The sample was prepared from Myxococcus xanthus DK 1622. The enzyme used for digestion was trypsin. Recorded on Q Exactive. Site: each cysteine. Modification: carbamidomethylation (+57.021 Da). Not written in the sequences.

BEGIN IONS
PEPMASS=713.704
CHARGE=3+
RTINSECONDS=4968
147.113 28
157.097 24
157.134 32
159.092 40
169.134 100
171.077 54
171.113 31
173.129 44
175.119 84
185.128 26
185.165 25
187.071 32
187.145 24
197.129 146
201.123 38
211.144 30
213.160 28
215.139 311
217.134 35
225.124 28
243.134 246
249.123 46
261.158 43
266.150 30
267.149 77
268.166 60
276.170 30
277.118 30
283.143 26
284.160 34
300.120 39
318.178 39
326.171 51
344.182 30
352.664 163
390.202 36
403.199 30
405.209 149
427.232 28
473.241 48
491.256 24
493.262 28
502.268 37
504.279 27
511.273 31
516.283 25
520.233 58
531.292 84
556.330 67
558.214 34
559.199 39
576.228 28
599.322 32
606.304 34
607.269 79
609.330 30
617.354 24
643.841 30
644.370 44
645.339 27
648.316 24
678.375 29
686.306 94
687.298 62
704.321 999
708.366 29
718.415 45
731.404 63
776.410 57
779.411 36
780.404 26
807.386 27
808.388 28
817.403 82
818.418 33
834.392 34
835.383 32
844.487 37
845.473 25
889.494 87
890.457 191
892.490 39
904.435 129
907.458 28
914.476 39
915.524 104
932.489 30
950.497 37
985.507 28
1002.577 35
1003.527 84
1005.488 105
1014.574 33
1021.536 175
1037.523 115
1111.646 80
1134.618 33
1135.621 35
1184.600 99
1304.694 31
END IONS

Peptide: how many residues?
Number of residues: 20.

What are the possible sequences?
* ELTFKPFSALTSLPSDSGNK - 99%

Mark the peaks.
704.321 -> y7 | 215.139 -> a2 | 243.134 -> b2 | 1021.536 -> b9 | 352.664 -> y7²⁺ | 405.209 -> y4 | 904.435 -> y9 | 1005.488 -> y10 | 686.306 -> y7-H2O | 1003.527 -> b9-H2O | 817.403 -> y8 | 607.269 -> y6 | 687.298 -> y7-NH3 | 520.233 -> y5 | 326.171 -> b3-H2O | 473.241 -> b4-H2O | 249.123 -> int TF | 173.129 -> int SL-CO | 261.158 -> y2 | 318.178 -> y3 | 300.120 -> int PSD | 201.123 -> int SL | 502.268 -> b9-H2O²⁺ | 950.497 -> b8 | 1135.621 -> b10 isotope | 558.214 -> int PSDSGN | 1134.618 -> b10 | 157.134 -> int AL-CO | 511.273 -> b9²⁺ | 1304.694 -> b12-H2O | 211.144 -> int LP | 276.170 -> int FK | 403.199 -> int PFSA | 609.330 -> b11-H2O²⁺ | 344.182 -> b3 | 932.489 -> b8-H2O | 225.124 -> b2-H2O | 147.113 -> y1 | 185.128 -> int AL | 516.283 -> int PFSAL | 491.256 -> b4

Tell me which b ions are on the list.
b2, b3, b4, b8, b9 and b10.

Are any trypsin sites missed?
No.